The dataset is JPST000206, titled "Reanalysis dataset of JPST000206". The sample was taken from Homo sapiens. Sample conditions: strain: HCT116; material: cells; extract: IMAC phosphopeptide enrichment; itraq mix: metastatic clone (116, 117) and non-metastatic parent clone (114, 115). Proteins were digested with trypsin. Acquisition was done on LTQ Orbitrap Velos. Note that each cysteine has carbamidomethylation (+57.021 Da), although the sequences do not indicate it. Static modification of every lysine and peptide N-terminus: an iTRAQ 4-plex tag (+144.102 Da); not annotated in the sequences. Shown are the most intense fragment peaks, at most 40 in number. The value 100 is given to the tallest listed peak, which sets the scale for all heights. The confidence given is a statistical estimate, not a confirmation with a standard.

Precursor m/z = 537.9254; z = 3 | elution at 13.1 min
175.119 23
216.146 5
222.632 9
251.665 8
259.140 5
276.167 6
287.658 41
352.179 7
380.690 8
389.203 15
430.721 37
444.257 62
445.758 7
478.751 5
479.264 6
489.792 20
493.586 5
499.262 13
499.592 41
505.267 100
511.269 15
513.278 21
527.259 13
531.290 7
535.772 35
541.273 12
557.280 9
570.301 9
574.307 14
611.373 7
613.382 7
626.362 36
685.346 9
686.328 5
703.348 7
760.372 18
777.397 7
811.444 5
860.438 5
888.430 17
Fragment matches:
  175.119 y1+
  276.167 y2+
  444.257 y4+
  222.632 y4++
  216.146 b1+
  574.307 b4+
  287.658 b4++
  703.348 b5+
  352.179 b5++
  760.372 b6+
  380.690 b6++
  888.430 b7+
  259.140 y2-NH3+
  513.278 y5-H3PO4+
  626.362 y6-H3PO4+
  811.444 y8-H3PO4+
  557.280 b4-NH3+
  685.346 b5-H2O+
  686.328 b5-NH3+
  535.772 b9-H3PO4++
  860.438 a7+
  505.267 precursor-H3PO4+++
Top hit: ARSDEGQLS(ph)PATR (0.99)
Mods: phosphorylation on S9
Chemical formula: C59[13C]3H107N21[15N]O26P
Calculated mass: 1610.7535 Da
Precursor error: +0.5 ppm
Bonds covered: 8 of 12
Neutral mass: 1610.754 Da
Order taken from the database: R2-D4, L8-S9, P10-A11